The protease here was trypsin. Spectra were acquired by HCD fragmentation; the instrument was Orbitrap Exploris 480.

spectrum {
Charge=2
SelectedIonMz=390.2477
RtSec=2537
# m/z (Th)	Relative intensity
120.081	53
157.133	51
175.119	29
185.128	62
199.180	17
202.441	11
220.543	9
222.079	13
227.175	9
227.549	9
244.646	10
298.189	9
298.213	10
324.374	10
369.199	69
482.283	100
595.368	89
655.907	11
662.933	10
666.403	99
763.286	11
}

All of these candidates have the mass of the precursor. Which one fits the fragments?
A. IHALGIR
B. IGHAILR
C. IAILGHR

Candidate C. Matching the b and y ions to the spectrum gives 2 for A, 2 for B and 8 for C.

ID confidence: 0.99
Peak assignments: y1 175.119; y3 369.199; y4 482.283; y5 595.368; y5^2+ 298.189; y6 666.403; b2 185.128; b3 298.213; a2 157.133; internal IL-28 199.180; internal IL 227.175